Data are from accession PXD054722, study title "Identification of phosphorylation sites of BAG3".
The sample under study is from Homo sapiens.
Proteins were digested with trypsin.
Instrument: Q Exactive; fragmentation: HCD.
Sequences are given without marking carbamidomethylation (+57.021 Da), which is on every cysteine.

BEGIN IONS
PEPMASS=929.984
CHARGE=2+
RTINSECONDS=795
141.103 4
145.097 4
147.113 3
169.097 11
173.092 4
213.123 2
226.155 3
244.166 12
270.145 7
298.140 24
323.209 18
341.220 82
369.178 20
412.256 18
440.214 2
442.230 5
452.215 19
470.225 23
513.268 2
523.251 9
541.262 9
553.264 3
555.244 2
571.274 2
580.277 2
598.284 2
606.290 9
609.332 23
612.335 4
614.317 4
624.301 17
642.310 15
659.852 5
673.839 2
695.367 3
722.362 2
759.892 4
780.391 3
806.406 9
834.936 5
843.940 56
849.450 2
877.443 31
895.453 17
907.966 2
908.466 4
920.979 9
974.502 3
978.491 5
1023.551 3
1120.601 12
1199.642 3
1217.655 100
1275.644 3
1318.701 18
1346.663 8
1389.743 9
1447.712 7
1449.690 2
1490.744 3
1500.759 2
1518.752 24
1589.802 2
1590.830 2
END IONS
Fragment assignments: {"147.113": "y1 +K", "244.166": "y2 +P", "341.220": "y3 +P", "412.256": "y4 +A", "612.335": "y6 +AE", "895.453": "y9 +PGE", "1023.551": "y10 +K", "1120.601": "y11 +P", "1217.655": "y12 +P", "609.332": "y12++", "1318.701": "y13 +T", "659.852": "y13++", "1389.743": "y14 +A", "695.367": "y14++", "759.892": "y15++ +E", "843.940": "y17++ +PA", "173.092": "b2 +TA", "270.145": "b3 +P", "470.225": "b5 +AE", "541.262": "b6 +A", "642.310": "b7 +T", "1447.712": "b15", "1518.752": "b16 +A", "226.155": "y2-H2O", "323.209": "y3-H2O", "780.391": "y8-H2O", "877.443": "y9-H2O", "1199.642": "y12-H2O", "834.936": "y17-H2O++", "452.215": "b5-H2O", "523.251": "b6-H2O", "624.301": "b7-H2O", "145.097": "a2", "442.230": "a5", "513.268": "a6", "614.317": "a7", "1490.744": "a16", "920.979": "prec-H2O++", "141.103": "AP-CO internal", "169.097": "AP internal", "298.140": "PAE internal", "369.178": "APAE internal", "555.244": "PGEAEA internal"}
Putative peptide: TAPAEATPPKPGEAEAPPK (confidence 0.99)
Calculated monoisotopic mass: 1857.9472 Da | Matched intensity: 90% | From protein: BAG family molecular chaperone regulator 3 (BAG3, O95817) | Precursor neutral mass: 1857.953 Da | Peptide ends: one end was not made by the enzyme | Residues the ladder does not order: T1-A2, P11-E13, A14-E15